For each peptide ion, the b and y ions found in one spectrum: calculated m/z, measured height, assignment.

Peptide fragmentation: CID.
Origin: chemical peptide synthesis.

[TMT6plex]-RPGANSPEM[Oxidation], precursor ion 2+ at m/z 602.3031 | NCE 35
386.271 / 12.5 b1, 392.149 / 6.2 y3, 519.780 / 56.2 b8(2+), 593.224 / 100.0 y5,
812.458 / 6.2 b6, 818.335 / 6.2 y8

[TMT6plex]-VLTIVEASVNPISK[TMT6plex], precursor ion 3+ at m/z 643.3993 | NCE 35
288.700 / 2.8 y3(2+), 329.239 / 2.8 b1, 337.226 / 36.1 y4(2+), 376.276 / 75.0 y1,
394.247 / 36.1 y5(2+), 443.782 / 5.6 y6(2+), 463.308 / 38.9 y2, 487.298 / 11.1 y7(2+),
522.816 / 8.3 y8(2+), 543.370 / 13.9 b3, 576.392 / 19.5 y3, 587.337 / 13.9 y9(2+),
636.872 / 16.7 y10(2+), 656.454 / 11.1 b4, 673.445 / 100.0 y4, 693.414 / 5.6 y11(2+),
743.938 / 5.6 y12(2+), 755.523 / 11.1 b5, 787.488 / 100.0 y5, 800.480 / 2.8 y13(2+),
884.565 / 13.9 b6, 886.556 / 27.8 y6, 955.603 / 11.1 b7, 973.588 / 5.6 y7,
1042.635 / 8.3 b8, 1141.703 / 8.3 b9, 1255.746 / 11.1 b10

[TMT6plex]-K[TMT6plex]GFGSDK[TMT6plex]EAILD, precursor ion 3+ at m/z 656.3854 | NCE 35
294.218 / 5.6 b1(2+), 396.263 / 16.7 b3(2+), 424.773 / 5.6 b4(2+), 468.289 / 5.6 b5(2+),
516.792 / 5.6 y7(2+), 525.803 / 100.0 b6(2+), 560.293 / 5.6 y5, 587.428 / 11.1 b1,
644.450 / 11.1 b2, 690.864 / 11.1 y11(2+), 768.953 / 27.8 b8(2+), 804.472 / 72.2 b9(2+),
848.539 / 11.1 b4, 861.014 / 38.9 b10(2+), 917.551 / 44.4 y6, 1050.598 / 11.1 b6,
1176.631 / 5.6 y9

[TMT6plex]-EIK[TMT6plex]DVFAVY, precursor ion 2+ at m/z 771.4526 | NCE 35
359.213 / 2.0 b1, 472.794 / 44.0 b4(2+), 522.329 / 15.0 b5(2+), 595.863 / 39.0 b6(2+),
631.381 / 100.0 b7(2+), 680.916 / 94.0 b8(2+), 944.582 / 3.0 b4, 1043.650 / 2.0 b5,
1070.608 / 1.0 y7, 1183.692 / 2.0 y8, 1190.719 / 1.0 b6, 1261.756 / 2.0 b7

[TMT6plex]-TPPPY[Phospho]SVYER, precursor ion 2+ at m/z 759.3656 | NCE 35
304.162 / 2.0 y2, 331.218 / 39.0 b1, 467.225 / 3.0 y3, 497.208 / 3.0 y7(2+),
545.734 / 10.0 y8(2+), 594.260 / 27.0 y9(2+), 653.325 / 1.0 y5, 993.408 / 5.0 y7,
1051.506 / 2.0 b7, 1090.460 / 14.0 y8, 1187.513 / 100.0 y9, 1214.570 / 2.0 b8,
1343.612 / 4.0 b9